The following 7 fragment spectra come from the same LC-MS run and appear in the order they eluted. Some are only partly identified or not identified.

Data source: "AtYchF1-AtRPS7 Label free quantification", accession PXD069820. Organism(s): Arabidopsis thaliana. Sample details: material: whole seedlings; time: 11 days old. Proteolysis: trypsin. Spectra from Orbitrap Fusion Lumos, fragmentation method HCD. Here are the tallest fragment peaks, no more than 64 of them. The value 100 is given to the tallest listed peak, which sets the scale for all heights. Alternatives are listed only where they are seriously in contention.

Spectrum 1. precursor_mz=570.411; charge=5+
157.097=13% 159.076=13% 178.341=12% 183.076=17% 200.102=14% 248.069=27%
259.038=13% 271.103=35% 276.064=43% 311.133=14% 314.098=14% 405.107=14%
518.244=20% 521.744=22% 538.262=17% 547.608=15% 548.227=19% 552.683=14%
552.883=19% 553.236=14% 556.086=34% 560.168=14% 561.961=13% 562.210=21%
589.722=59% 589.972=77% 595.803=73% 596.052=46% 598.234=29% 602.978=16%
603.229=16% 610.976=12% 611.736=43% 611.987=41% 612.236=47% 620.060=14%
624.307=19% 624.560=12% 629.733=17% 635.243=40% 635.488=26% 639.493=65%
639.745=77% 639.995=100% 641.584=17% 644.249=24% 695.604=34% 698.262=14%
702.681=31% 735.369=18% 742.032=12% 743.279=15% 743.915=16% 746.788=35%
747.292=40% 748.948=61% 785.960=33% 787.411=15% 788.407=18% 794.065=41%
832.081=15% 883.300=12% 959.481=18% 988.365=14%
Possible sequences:
1) DC(cam)EAQC(cam)YEHYPHSC(cam)KGEC(cam)EHHD | very likely
Chemical formula: C114H158N36O43S4; Backbone bonds with an ion: 10 of 21
Peak annotations: a(2) 248.069 | y(2) 271.103 | b(2) 276.064 | b(3) 405.107 | y(14)(3+) 598.234 | y(10)(2+) 629.733 | y(16)(3+) 695.604 | y(11)(2+) 698.262 | y(12)(2+) 746.788 | y(12)(2+) M+1 747.292 | y(17)(3+) 748.948 | y(7) 883.300

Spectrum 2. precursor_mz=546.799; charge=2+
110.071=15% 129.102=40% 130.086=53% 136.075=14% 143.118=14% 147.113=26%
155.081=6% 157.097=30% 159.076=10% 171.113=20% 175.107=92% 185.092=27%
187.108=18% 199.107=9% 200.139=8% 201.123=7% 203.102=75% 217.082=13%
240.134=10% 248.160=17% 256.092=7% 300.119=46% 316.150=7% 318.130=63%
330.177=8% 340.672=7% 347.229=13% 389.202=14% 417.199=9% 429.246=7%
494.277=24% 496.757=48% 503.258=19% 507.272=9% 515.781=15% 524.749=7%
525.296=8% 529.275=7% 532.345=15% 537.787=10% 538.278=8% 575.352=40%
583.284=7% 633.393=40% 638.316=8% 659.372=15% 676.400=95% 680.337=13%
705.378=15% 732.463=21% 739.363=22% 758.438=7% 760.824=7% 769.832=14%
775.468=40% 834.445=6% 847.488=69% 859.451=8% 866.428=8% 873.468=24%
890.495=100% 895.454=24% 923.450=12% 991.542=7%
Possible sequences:
1) TTDVTGK(carb)VTK | very likely
Chemical formula: C45H81N13O18; Backbone bonds with an ion: 8 of 9
Peak annotations: y(1)-H2O 129.102 | y(1)-NH3 130.086 | y(1) 147.113 | TG internal 159.076 | a(2) 175.107 | b(2)-H2O 185.092 | VT internal 201.123 | b(2) 203.102 | TD internal 217.082 | y(2) 248.160 | b(3)-H2O 300.119 | TDV internal 316.150 | b(3) 318.130 | TGK(carb) internal 330.177 | y(3) 347.229 | a(4) 389.202 | b(4) 417.199 | VTGK(carb) internal 429.246 | y(5) 575.352 | y(6)-NH3 659.372 | y(6) 676.400 | y(7)-NH3 758.438 | y(7) 775.468 | y(8)-NH3 873.468 | y(8) 890.495 | y(9) 991.542

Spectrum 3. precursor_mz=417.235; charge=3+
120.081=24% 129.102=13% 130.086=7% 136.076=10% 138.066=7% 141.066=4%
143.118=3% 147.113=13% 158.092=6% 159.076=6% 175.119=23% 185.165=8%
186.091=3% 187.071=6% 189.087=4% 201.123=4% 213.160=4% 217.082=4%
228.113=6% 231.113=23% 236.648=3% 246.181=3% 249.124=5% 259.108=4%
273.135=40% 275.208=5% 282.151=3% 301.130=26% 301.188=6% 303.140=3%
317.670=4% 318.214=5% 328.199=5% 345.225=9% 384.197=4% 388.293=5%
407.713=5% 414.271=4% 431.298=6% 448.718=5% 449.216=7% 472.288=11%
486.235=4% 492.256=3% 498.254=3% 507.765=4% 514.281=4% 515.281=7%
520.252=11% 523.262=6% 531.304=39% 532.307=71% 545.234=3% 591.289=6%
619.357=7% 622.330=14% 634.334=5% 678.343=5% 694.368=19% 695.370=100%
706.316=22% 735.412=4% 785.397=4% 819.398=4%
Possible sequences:
1) YREAADLIK(carb)K | very likely
Chemical formula: C55H92N16O17; Backbone bonds with an ion: 7 of 9
Peak annotations: y(1)-H2O 129.102 | y(1)-NH3 130.086 | Imm-Y 136.076 | y(1) 147.113 | y(2)-NH3 301.188 | y(2) 318.214 | y(3)-NH3 414.271 | y(3) 431.298 | b(3) 449.216 | a(4) 492.256 | b(4) 520.252 | b(5) 591.289 | b(6) 706.316 | b(7) 819.398

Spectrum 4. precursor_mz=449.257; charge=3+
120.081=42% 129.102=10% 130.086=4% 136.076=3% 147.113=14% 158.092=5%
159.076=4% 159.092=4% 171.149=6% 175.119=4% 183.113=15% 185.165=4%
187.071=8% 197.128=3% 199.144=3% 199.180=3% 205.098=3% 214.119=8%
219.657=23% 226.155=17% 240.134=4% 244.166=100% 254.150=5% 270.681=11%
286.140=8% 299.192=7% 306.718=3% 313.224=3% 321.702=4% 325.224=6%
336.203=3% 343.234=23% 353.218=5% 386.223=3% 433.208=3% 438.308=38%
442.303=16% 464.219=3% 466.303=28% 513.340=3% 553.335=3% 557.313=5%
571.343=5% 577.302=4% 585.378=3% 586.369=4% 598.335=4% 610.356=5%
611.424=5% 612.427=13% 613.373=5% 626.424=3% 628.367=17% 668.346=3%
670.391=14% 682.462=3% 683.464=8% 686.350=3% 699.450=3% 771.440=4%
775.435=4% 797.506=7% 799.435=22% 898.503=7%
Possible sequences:
1) (cam)-IVMGLFGEVVPK | likely
Peak annotations: Imm-F 120.081 | y(1)-H2O 129.102 | y(1)-NH3 130.086 | y(1) 147.113 | y(2)-H2O 226.155 | y(2) 244.166 | GEV internal 286.140 | y(3)-H2O 325.224 | y(3) 343.234 | FGEV internal 433.208 | y(4) 442.303 | y(5)-H2O 553.335 | y(5) 571.343 | y(6)-H2O 610.356 | y(6) 628.367 | y(7) 775.435

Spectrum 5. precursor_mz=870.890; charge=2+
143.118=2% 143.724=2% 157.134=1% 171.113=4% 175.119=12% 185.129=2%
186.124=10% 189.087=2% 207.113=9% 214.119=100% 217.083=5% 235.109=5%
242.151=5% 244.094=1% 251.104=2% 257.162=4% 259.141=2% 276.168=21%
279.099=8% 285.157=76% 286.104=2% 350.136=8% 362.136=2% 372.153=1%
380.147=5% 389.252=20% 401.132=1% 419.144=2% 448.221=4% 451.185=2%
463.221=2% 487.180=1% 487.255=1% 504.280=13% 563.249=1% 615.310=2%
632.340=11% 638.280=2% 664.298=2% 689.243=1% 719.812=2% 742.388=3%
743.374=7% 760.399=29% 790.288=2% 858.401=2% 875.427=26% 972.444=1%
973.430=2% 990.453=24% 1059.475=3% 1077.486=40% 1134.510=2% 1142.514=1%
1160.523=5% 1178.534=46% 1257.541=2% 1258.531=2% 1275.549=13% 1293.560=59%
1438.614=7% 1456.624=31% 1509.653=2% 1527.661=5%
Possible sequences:
1) (carb)-GLAYDTSDDQQDITR | very likely
Chemical formula: C70H109N21O31; Backbone bonds with an ion: 13 of 14
Peak annotations: LA-CO internal 157.134 | y(1) 175.119 | LA internal 185.129 | a(2) 186.124 | TS internal 189.087 | AY-CO internal 207.113 | b(2) 214.119 | DT internal 217.083 | AY internal 235.109 | DQ internal 244.094 | YD-CO internal 251.104 | a(3) 257.162 | y(2)-NH3 259.141 | y(2) 276.168 | YD internal 279.099 | b(3) 285.157 | AYD internal 350.136 | YDT-H2O internal 362.136 | DQQ internal 372.153 | YDT internal 380.147 | y(3) 389.252 | DTSD internal 419.144 | b(4) 448.221 | AYDT internal 451.185 | LAYD internal 463.221 | DDQQ internal 487.180 | y(4)-NH3 487.255 | y(4) 504.280 | b(5) 563.249 | y(5)-NH3 615.310 | y(5) 632.340 | y(11)-H2O(2+) 638.280 | b(6) 664.298 | y(12)-H2O(2+) 719.812 | y(6)-H2O 742.388 | y(6)-NH3 743.374 | y(6) 760.399 | y(7)-NH3 858.401 | y(7) 875.427 | y(8)-H2O 972.444 | y(8)-NH3 973.430 | y(8) 990.453 | y(9)-H2O 1059.475 | y(9) 1077.486 | y(10)-H2O 1160.523 | y(10) 1178.534 | y(11)-H2O 1275.549 | y(11) 1293.560 | y(12)-H2O 1438.614 | y(12) 1456.624 | y(13)-H2O 1509.653 | y(13) 1527.661

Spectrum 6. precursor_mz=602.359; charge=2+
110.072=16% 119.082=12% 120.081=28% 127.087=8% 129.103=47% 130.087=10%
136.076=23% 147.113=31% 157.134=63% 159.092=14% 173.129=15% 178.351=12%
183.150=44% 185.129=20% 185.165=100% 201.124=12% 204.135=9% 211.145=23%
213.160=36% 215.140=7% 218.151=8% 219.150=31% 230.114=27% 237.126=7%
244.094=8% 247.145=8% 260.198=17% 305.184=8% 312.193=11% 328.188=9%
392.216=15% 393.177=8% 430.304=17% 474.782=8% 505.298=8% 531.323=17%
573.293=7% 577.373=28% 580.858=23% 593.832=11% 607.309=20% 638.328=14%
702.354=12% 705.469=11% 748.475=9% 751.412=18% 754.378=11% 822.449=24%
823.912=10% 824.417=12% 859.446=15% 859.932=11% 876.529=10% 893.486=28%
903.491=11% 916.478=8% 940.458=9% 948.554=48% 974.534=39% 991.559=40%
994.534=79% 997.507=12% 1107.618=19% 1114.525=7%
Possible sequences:
1) VLDQK(carb)FGIIK | very likely
Chemical formula: C56H94N14O15; Backbone bonds with an ion: 7 of 9
Peak annotations: Imm-F 120.081 | y(1)-H2O 129.103 | y(1)-NH3 130.087 | y(1) 147.113 | a(2) 185.165 | b(2) 213.160 | y(2) 260.198 | b(3) 328.188 | y(4) 430.304 | y(5) 577.373 | y(6) 748.475 | y(7) 876.529 | y(8)-NH3 974.534 | y(8) 991.559

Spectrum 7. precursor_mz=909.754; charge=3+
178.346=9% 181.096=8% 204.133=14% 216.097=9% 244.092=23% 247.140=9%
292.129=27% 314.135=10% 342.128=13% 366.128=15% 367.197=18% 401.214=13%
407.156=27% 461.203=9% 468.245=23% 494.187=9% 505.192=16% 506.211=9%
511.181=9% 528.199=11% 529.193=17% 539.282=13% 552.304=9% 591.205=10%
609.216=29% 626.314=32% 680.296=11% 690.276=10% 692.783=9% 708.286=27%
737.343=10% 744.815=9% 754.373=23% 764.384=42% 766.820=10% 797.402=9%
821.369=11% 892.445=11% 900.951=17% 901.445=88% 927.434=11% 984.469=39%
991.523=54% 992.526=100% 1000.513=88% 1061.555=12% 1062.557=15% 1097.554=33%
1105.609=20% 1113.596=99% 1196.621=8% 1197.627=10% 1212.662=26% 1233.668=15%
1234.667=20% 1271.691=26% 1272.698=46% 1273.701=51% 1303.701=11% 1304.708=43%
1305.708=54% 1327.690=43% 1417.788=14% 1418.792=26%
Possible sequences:
1) TC(cam)NHGGK(carb)GDTPSEFVLGYPDEYIK | long shot
2) (carb)-TC(cam)NHGGKGDTPSEFVLGYPDEYIK | long shot
Peak annotations (top candidate): y(4) 552.304 | b(6)-H2O 609.216 | b(13)(2+) 692.783 | y(6) 764.384 | y(8) 984.469 | y(9) 1097.554 | y(10) 1196.621 | y(10) M+1 1197.627